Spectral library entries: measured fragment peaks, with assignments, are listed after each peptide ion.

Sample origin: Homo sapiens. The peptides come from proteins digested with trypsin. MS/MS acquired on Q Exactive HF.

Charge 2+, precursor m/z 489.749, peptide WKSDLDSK
[852.420,13%]
[804.411,7%]
[796.374,10%]
[792.413,26%] y7
[738.378,10%]
[702.331,8%]
[700.331,9%]
[664.315,82%] y6
[636.349,8%]
[631.289,9%]
[630.291,7%]
[591.815,10%]
[577.283,7%] y5
[575.313,6%]
[559.271,9%] y5-H2O
[542.279,10%]
[472.236,8%]
[467.237,15%]
[462.254,18%] y4
[375.237,14%]
[349.172,10%] y3
[341.686,11%]
[298.155,33%] b2-NH3
[270.160,33%]
[260.197,28%]
[245.125,6%]
[234.145,76%] y2
[229.119,9%] int(DL)
[201.124,7%] int(DL-CO)
[175.119,25%]
[173.092,11%]
[170.060,36%]
[159.092,87%] imm. W
[158.060,20%]
[147.113,36%] y1
[136.076,16%]
[132.081,14%]
[129.102,100%] y1-H2O
[120.081,28%]
[110.072,7%]
Probability correct: 99%

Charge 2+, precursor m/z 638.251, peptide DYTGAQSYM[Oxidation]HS
[1041.490,11%]
[997.396,12%] y9
[933.403,9%] y9-CH4SO
[896.357,14%] y8
[839.344,9%] y7
[832.353,13%] y8-CH4SO
[775.368,8%]
[687.282,7%]
[640.241,12%] y5
[577.247,5%]
[576.234,6%]
[521.258,11%]
[491.227,6%]
[477.588,5%]
[472.738,6%]
[390.143,9%] y3
[380.944,6%]
[340.789,5%]
[326.146,6%] y3-CH4SO
[325.636,6%]
[313.640,6%]
[279.097,20%] b2
[257.533,5%]
[251.103,100%] a2
[243.109,25%] y2
[227.389,6%]
[227.365,10%]
[159.076,8%] int(TG)
[154.050,8%]
[147.113,7%]
[136.076,19%] imm. Y
[129.102,15%]
[119.996,5%]
[115.354,5%]
[110.071,15%] imm. H
Probability correct: 99%

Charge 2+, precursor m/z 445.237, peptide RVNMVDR
[830.418,10%]
[761.378,28%]
[743.354,5%]
[733.366,29%] y6
[715.355,46%] b6
[690.343,17%]
[643.372,7%]
[634.297,19%] y5
[600.328,12%] b5
[572.333,11%] a5
[561.297,10%]
[520.254,5%] y4
[501.260,17%] b4
[473.267,6%] a4
[436.724,58%] parent-NH3 2+
[436.231,4%] parent-H2O 2+
[415.714,4%]
[370.220,10%] b3
[359.028,43%]
[311.172,4%]
[290.146,3%] y2
[288.204,8%]
[273.119,12%] y2-NH3
[239.150,4%] b2-NH3
[211.155,14%]
[197.128,3%]
[196.143,3%]
[175.119,100%] y1
[169.133,9%]
[167.055,6%]
[159.112,6%]
[158.056,5%]
[155.118,3%]
[149.045,11%]
[134.060,3%]
[130.086,4%]
[129.102,24%]
[116.070,9%]
[115.087,7%]
[112.087,17%] imm. R-NH3
Probability correct: 99%